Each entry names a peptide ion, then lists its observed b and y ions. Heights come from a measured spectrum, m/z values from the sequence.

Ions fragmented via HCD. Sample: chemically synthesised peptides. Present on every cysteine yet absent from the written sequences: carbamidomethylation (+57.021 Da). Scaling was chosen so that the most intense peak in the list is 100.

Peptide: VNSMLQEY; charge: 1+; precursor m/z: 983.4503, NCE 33
182.081 [40] "y1",
214.119 [34] "b2",
301.151 [100] "b3",
311.124 [5] "y2",
432.191 [19] "b4",
439.182 [12] "y3",
545.275 [17] "b5",
552.266 [6] "y4",
673.334 [8] "b6",
802.376 [7] "b7"

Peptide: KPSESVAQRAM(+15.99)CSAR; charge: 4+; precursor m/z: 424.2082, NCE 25
175.119 [2] "y1",
226.155 [3] "b2",
246.156 [2] "y2",
313.187 [2] "b3",
333.188 [2] "y3",
356.168 [6] "y9 3+",
401.205 [11] "b11 3+",
434.200 [8] "y7 2+",
442.230 [4] "b4",
490.226 [2] "y13 3+",
493.219 [2] "y4",
498.229 [42] "y8 2+",
527.786 [4] "b10 2+",
529.262 [37] "b5",
533.748 [100] "y9 2+",
583.282 [5] "y10 2+",
601.303 [2] "b11 2+",
626.798 [2] "y11 2+",
628.330 [15] "b6"

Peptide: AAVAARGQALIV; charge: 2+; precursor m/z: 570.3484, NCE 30
118.086 [9] "y1",
143.081 [6] "b2",
231.170 [30] "y2",
242.150 [7] "b3",
313.187 [3] "b4",
363.206 [7] "b8 2+",
384.224 [3] "b5",
398.725 [28] "b9 2+",
455.267 [7] "b10 2+",
499.311 [10] "y10 2+",
540.325 [3] "b6",
597.347 [1] "b7",
725.405 [9] "b8",
756.473 [2] "y7",
796.442 [48] "b9",
827.510 [4] "y8",
898.547 [9] "y9",
909.526 [100] "b10",
997.615 [3] "y10",
1022.611 [7] "b11"

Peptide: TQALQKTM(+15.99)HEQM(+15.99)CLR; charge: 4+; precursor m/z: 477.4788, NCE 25
175.119 [3] "y1",
230.114 [21] "b2",
288.203 [1] "y2",
301.151 [4] "b3",
426.689 [1] "y6 2+",
448.234 [2] "y3",
495.218 [1] "y7 2+",
498.560 [3] "y11 3+",
528.269 [1] "b9 2+",
536.255 [13] "y12 3+",
542.293 [2] "b5",
559.934 [100] "y13 3+",
568.736 [2] "y8 2+",
595.269 [3] "y4",
602.620 [9] "y14 3+",
619.260 [9] "y9 2+",
683.307 [8] "y10 2+",
723.328 [3] "y5",
747.337 [7] "y11 2+",
852.370 [1] "y6"

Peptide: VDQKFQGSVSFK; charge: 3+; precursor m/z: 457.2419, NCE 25
147.113 [3] "y1",
215.103 [11] "b2",
294.181 [2] "y2",
381.213 [6] "y3",
480.282 [2] "y4",
514.282 [14] "y9 2+",
567.314 [3] "y5",
578.311 [27] "y10 2+",
624.335 [13] "y6",
635.825 [100] "y11 2+",
752.394 [6] "y7",
890.437 [1] "b8",
899.462 [16] "y8",
1027.557 [4] "y9"

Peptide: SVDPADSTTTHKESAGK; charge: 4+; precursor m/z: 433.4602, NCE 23
147.113 [23] "y1",
187.108 [32] "b2",
204.134 [2] "y2",
302.135 [14] "b3",
310.174 [25] "y6 2+",
378.704 [2] "y7 2+",
382.863 [8] "y11 3+",
399.187 [8] "b4",
444.885 [3] "y13 3+",
470.225 [8] "b5",
477.235 [78] "y14 3+",
479.751 [21] "y9 2+",
509.902 [17] "b15 3+",
515.578 [100] "y15 3+",
530.275 [17] "y10 2+",
573.791 [32] "y11 2+",
585.251 [6] "b6",
619.341 [2] "y6",
631.305 [50] "y12 2+",
666.823 [40] "y13 2+",
715.350 [5] "y14 2+"

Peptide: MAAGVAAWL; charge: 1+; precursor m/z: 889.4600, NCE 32
203.085 [24] "b2",
274.122 [46] "b3",
318.181 [54] "y2",
331.143 [83] "b4",
430.212 [79] "b5",
501.249 [100] "b6",
572.286 [59] "b7",
758.365 [27] "b8"

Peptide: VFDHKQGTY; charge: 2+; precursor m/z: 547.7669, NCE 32
182.081 [51] "y1",
247.144 [21] "b2",
283.129 [19] "y2",
340.150 [2] "y3",
362.171 [8] "b3",
367.185 [41] "y6 2+",
406.706 [3] "b7 2+",
424.698 [45] "y7 2+",
457.230 [15] "b8 2+",
468.209 [6] "y4",
498.233 [100] "y8 2+",
499.230 [11] "b4",
596.304 [45] "y5",
627.325 [11] "b5",
733.363 [45] "y6",
755.383 [10] "b6",
812.405 [11] "b7",
848.390 [59] "y7",
913.453 [6] "b8",
995.458 [17] "y8"

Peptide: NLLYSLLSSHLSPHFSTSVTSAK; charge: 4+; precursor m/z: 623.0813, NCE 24
147.113 [5] "y1",
228.134 [27] "b2",
341.218 [13] "b3",
504.282 [3] "b4",
581.299 [6] "y11 2+",
624.815 [6] "y12 2+",
633.671 [7] "y18 3+",
662.681 [33] "y19 3+",
717.036 [100] "y20 3+",
749.886 [7] "y14 2+",
754.730 [100] "y21 3+",
758.058 [3] "b21 3+",
780.410 [6] "y8",
793.402 [8] "y15 2+",
836.918 [12] "y16 2+",
893.460 [14] "y17 2+",
950.002 [7] "y18 2+",
993.518 [16] "y19 2+"

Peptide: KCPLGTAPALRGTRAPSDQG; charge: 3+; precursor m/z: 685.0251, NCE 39
204.098 [2] "y2",
289.133 [28] "b2",
503.210 [7] "y5",
574.247 [4] "y6",
663.350 [8] "y13 2+",
698.868 [7] "y14 2+",
730.348 [2] "y7",
749.392 [6] "y15 2+",
777.903 [43] "y16 2+",
825.429 [4] "b8",
834.445 [25] "y17 2+",
882.971 [100] "y18 2+",
888.417 [8] "y9",
962.987 [12] "y19 2+"

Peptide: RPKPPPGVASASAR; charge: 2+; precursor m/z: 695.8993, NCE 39
175.119 [51] "y1",
246.156 [7] "y2",
254.161 [21] "b2",
333.188 [5] "y3",
382.256 [14] "b3",
404.225 [5] "y4",
408.222 [16] "y9 2+",
415.256 [7] "b8 2+",
450.774 [9] "b9 2+",
456.749 [49] "y10 2+",
491.257 [5] "y5",
494.290 [7] "b10 2+",
505.275 [30] "y11 2+",
529.809 [5] "b11 2+",
562.294 [5] "y6",
569.322 [5] "y12 2+",
576.362 [5] "b5",
661.363 [5] "y7",
718.384 [5] "y8",
730.436 [5] "b7",
815.437 [28] "y9",
900.541 [7] "b9",
912.490 [35] "y10",
987.573 [5] "b10",
1009.543 [100] "y11",
1058.611 [7] "b11",
1137.637 [12] "y12",
1145.643 [5] "b12",
1216.680 [9] "b13",
1234.690 [63] "y13"